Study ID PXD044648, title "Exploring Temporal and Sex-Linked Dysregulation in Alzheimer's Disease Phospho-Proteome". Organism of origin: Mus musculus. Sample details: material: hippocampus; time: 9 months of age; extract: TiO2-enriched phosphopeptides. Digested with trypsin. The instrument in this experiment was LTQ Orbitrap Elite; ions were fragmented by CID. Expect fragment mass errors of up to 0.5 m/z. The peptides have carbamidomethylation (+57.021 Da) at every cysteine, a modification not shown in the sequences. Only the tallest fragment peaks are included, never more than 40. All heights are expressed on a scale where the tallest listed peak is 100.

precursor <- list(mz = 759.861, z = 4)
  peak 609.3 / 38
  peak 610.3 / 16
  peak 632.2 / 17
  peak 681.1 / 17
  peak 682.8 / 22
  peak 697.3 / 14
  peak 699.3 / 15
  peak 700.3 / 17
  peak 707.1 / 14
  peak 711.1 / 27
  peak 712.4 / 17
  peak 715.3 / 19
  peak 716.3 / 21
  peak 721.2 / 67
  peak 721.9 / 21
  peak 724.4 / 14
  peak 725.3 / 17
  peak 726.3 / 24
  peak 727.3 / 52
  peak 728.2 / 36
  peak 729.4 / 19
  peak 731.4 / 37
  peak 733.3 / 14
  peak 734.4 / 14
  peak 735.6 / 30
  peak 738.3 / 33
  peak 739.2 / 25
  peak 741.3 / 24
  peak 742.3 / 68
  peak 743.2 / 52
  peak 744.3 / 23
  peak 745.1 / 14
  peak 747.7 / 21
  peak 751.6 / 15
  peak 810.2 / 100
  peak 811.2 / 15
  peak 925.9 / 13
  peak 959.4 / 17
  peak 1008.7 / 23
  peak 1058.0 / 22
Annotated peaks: 609.3 b6 | 731.4 y6 | 735.6 p-H3PO4++++ | 632.2 y5 | 959.4 y8 | 610.3 b6 isotope
Putative IDs:
- ADLPVITIDPAS(+79.97)PQSPES(+79.97)VDLVNEELK (very low, 30%)
- ADLPVIT(+79.97)IDPASPQSPES(+79.97)VDLVNEELK (very low, 10%)
- ADLPVITIDPAS(+79.97)PQS(+79.97)PESVDLVNEELK (very low, 5%)
- ADLPVITIDPASPQS(+79.97)PES(+79.97)VDLVNEELK (very low, 5%)
Localization is not certain.
Observed mass: 3035.415 Da